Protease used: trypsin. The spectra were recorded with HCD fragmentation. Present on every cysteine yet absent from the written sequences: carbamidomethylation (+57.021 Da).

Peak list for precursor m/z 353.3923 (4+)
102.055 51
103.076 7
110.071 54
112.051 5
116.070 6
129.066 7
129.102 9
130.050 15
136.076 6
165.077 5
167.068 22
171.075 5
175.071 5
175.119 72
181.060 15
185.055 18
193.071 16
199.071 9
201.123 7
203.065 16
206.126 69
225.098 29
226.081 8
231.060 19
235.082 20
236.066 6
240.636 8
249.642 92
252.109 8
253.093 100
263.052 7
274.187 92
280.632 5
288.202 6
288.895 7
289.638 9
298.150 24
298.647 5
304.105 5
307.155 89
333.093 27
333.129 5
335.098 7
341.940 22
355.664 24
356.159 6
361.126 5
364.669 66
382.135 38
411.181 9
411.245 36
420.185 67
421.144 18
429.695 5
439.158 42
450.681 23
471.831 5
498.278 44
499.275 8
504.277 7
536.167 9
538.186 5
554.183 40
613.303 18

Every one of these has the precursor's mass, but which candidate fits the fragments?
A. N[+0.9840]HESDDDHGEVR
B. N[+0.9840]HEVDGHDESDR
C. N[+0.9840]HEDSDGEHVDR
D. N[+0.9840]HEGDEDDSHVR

D: N[+0.9840]HEGDEDDSHVR.

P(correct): 0.99
Peak assignments:
102.055: imm. E
110.071: imm. H
175.071: int(DS-CO)
175.119: y1
185.055: int(DS-H2O)
203.065: int(DS)
206.126: y3++
225.098: a2
231.060: int(DD)
235.082: b2-H2O
236.066: b2-NH3
240.636: y4-H2O++
249.642: y4++
253.093: b2
274.187: y2
298.150: y5-H2O++
307.155: y5++
355.664: y6-H2O++
356.159: y6-NH3++
364.669: y6++
382.135: b3
411.245: y3
420.185: y7-H2O++
421.144: b4-H2O
439.158: b4
498.278: y4
536.167: b5-H2O
554.183: b5
613.303: y5